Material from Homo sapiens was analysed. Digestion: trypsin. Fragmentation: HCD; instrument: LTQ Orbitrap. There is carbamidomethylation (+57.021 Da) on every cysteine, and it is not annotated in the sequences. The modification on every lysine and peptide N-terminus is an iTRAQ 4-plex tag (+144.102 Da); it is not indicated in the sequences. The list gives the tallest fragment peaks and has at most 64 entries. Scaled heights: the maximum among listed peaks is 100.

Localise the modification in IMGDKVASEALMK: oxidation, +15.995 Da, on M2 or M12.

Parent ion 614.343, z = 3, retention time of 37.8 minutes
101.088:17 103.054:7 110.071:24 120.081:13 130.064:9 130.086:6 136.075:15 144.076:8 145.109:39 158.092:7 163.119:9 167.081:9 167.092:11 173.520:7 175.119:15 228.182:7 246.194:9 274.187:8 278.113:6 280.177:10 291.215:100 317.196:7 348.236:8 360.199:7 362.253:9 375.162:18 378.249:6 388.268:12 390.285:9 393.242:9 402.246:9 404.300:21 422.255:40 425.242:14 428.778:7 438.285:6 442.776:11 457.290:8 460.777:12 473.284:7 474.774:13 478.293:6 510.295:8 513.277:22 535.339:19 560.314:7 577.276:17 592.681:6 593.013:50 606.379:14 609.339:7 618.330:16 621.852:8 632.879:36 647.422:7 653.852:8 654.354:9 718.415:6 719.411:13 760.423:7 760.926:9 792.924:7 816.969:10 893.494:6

Supporting ion data: y2 at 422.255, y3 at 535.339 and y9 2+ at 632.879. Fit: M2, not M12. The peptide is IM[Oxidation]GDKVASEALMK; the site is M2.

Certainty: 99%
Labelled peaks: 291.215 y1, 593.013 p-CH4SO 3+, 422.255 y2, 145.109 intact tag, 632.879 y9 2+, 513.277 b4-CH4SO, 535.339 y3, 577.276 b4, 618.330 b9 2+, 606.379 y4, 425.242 b5 2+, 474.774 b6 2+, 654.354 b10 2+ isotope, 510.295 b7 2+, 274.187 y1-NH3, 653.852 b10 2+, 893.494 y7